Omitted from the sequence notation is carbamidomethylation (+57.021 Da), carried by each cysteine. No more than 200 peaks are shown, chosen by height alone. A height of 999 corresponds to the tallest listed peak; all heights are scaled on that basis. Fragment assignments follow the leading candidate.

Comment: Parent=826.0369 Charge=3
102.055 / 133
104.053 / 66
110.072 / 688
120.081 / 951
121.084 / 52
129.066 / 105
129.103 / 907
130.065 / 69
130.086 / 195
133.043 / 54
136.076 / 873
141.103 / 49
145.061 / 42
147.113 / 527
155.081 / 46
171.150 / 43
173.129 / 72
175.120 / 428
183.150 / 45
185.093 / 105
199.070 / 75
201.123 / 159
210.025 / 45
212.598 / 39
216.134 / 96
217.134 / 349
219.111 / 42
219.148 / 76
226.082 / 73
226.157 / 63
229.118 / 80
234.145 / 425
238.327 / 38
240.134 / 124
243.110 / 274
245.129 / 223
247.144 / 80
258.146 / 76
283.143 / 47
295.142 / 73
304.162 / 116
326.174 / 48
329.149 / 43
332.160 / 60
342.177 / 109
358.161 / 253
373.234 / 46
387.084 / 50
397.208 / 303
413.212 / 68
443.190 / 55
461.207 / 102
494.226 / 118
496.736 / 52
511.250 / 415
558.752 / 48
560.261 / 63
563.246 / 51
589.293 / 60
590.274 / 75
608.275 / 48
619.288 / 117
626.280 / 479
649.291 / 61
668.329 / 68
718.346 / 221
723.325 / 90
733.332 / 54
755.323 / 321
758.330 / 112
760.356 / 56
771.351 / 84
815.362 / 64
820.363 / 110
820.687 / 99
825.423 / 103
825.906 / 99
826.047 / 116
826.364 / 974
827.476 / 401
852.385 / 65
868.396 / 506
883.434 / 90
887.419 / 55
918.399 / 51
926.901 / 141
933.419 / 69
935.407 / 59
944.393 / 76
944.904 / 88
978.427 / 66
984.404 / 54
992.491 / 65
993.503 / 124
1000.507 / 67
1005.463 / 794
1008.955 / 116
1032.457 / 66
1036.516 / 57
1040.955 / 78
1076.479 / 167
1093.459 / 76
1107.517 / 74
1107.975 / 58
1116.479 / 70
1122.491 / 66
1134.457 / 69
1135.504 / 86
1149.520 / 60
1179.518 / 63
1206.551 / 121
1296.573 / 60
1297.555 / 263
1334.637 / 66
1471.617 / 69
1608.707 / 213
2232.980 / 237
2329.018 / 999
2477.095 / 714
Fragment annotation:
147.113: y1
234.145: y2
397.208: y3
511.250: y4
626.280: y5
755.323: y6
868.396: y7
1005.463: y8
1297.555: y10
649.291: y10++
758.330: y12++
944.393: y15++
1116.479: y18++
2329.018: y19
245.129: b2
332.160: b3
461.207: b4
589.293: b5
1032.457: b9
1179.518: b10
590.274: b10++
1471.617: b12
1608.707: b13
129.103: y1-H2O
130.086: y1-NH3
216.134: y2-H2O
494.226: y4-NH3
608.275: y5-H2O
558.752: y9-H2O++
935.407: y15-H2O++
1107.975: y18-NH3++
443.190: b4-H2O
815.362: b7-NH3
852.385: b14-H2O++
217.134: a2
304.162: a3
820.363: p-NH3+++
185.093: int(PS)
219.111: int(AF)
240.134: int(EK-H2O)
258.146: int(EK)
358.161: int(LEN[Deamidated])
102.055: immonium E
110.072: immonium H
120.081: immonium F
136.076: immonium Y
121.084: immonium F 13C
Proposed sequence: FPSEKDQEAFYEHLEN[Deamidated]NYSK
Chance of being right: 98%
Not ruled out: n/a
Formula: C111H154N26O39
Precursor mass error: +0.9 ppm
Bonds covered: 16 of 19
Precursor neutral mass: 2475.089 Da
Residues whose order the peaks leave open: D6-E8, Y11-E12

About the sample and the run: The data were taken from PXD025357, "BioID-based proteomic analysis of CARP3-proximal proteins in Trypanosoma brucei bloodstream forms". Species: Trypanosoma brucei. Enzyme used for proteolysis: trypsin. Run on Q Exactive. These are deconvoluted peaks, so an ion of higher charge, the precursor included, can appear at its 1+ m/z.